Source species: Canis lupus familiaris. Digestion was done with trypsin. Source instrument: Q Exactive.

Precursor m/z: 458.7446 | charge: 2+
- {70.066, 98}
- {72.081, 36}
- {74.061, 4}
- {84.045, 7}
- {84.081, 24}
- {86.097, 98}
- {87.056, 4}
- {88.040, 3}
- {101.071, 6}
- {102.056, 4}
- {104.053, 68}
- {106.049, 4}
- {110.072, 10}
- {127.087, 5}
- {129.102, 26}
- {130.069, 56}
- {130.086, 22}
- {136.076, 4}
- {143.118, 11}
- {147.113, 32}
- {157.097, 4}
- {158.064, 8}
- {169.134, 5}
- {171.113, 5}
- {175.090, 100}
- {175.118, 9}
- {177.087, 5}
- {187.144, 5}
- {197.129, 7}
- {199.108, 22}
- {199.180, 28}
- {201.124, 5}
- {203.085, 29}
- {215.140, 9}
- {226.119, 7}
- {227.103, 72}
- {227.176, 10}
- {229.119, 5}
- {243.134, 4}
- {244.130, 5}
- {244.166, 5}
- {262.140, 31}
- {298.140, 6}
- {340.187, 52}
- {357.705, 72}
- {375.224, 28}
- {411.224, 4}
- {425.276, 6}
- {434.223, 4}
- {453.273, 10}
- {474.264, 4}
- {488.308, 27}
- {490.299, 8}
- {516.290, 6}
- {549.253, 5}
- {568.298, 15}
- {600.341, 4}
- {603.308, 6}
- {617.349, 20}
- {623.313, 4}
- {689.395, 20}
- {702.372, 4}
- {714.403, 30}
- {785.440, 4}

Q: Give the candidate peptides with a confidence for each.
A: ELAPMIDK (prob. 0.99)

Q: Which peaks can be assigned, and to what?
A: 147.11: y1; 262.14: y2; 375.22: y3; 243.13: b2; 411.22: b4; 129.10: y1-H2O; 130.09: y1-NH3; 244.13: y2-H2O; 102.06: a1; 215.14: a2; 70.07: imm. P; 84.05: imm. E-H2O; 84.08: imm. K-NH3; 86.10: imm. L/I; 88.04: imm. D; 104.05: imm. M